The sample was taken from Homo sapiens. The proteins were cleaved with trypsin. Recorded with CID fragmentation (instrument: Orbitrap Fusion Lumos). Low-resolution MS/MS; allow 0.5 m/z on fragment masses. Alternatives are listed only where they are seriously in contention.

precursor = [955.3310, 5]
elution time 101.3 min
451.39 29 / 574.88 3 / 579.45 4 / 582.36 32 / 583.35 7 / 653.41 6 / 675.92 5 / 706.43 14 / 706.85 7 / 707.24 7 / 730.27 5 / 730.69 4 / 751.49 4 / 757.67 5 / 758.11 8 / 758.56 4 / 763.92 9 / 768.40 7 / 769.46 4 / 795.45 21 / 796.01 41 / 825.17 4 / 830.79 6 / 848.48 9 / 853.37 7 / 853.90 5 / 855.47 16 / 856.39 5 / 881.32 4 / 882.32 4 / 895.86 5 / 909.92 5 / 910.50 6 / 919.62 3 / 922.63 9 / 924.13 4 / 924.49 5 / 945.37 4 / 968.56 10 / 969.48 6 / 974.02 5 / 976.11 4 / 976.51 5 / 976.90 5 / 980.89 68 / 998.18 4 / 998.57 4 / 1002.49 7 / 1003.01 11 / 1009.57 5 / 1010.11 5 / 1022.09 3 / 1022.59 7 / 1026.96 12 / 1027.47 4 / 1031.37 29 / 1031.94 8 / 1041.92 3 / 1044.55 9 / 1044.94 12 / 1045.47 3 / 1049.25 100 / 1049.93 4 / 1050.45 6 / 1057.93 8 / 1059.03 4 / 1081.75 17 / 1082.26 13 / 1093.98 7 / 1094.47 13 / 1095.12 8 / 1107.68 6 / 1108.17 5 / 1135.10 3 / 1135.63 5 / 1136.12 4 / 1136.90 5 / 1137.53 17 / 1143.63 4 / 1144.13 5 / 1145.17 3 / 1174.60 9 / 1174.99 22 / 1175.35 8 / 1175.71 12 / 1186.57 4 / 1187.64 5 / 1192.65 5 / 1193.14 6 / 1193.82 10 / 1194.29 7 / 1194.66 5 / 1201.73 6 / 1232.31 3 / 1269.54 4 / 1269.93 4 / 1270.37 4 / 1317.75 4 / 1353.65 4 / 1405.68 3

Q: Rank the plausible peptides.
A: [TMTpro]-QSK[TMTpro]PVTTPEEIAQVATISANGDK[TMTpro]EIGNIISDAMK[TMTpro] [0.99]

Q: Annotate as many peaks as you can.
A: [(451.39, "y1"), (582.36, "y2"), (653.41, "y3"), (768.40, "y4"), (855.47, "y5"), (968.56, "y6"), (1081.75, "y7"), (1175.71, "y28^3+"), (1095.12, "b15^2+"), (1201.73, "b17^2+"), (1174.60, "b25^3+"), (583.35, "y2 isotope"), (769.46, "y4 isotope"), (856.39, "y5 isotope"), (969.48, "y6 isotope")]

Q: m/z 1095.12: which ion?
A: m/z 1095.12 = b15^2+; the first 15 residues (QSKPVTTPEEIAQVA), charge 2+.

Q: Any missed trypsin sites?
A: Missed cleavage count: 1; located after K23.

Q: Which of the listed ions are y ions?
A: y1, y2, y3, y4, y5, y6, y7 and y28.